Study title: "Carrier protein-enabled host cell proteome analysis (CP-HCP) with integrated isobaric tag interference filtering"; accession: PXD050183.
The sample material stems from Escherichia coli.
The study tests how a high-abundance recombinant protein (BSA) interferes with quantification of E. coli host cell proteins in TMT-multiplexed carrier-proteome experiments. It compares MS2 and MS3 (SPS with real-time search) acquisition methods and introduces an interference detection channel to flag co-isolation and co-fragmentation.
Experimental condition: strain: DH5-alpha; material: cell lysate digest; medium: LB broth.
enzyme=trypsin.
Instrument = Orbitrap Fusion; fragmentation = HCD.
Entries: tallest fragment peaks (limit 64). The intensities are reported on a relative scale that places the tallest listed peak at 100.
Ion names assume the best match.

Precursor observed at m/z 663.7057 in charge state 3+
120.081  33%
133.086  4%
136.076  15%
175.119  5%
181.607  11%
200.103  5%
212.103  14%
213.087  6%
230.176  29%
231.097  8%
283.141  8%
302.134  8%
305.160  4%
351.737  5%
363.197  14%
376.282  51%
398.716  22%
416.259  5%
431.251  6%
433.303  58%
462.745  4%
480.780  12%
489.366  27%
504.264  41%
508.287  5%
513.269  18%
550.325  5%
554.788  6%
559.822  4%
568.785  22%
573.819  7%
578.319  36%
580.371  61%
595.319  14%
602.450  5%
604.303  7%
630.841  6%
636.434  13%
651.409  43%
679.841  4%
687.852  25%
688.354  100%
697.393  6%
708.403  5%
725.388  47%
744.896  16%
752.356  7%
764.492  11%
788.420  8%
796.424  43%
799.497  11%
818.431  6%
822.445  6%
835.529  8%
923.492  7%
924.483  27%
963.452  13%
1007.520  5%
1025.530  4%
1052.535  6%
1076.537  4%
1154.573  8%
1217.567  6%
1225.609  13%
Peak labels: y1 at 376.28; y2 at 433.30; y3 at 580.37; y4 at 651.41; y5 at 764.49; y6 at 835.53; b2 at 431.25; b3 at 578.32; b4 at 725.39; b5 at 796.42; b6 at 924.48; b7 at 1025.53; b8 at 1154.57; b9 at 1225.61; y11-18^2+ at 697.39; b7-18 at 1007.52; a3 at 550.33; internal AQ at 200.10; internal TE-18 at 213.09; internal TE at 231.10; internal TEA at 302.13; imm F at 120.08
Best hit: (+229.16)-SNFFAQTEALAFGK(+229.16) (0.99)
Modifications: a TMT 6/10/11-plex tag on the N-terminus and a TMT 6/10/11-plex tag on K14 | Theoretical neutral mass: 1988.0773 Da | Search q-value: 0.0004 | Source protein: Glucose-6-phosphate isomerase (pgi, P0A6T2) | Position in protein: 422-435 | Protein's organism: Escherichia coli | Measured neutral mass: 1988.095 Da | Specificity: one end was not made by the enzyme | Order not fixed by the main ion series: S1-N2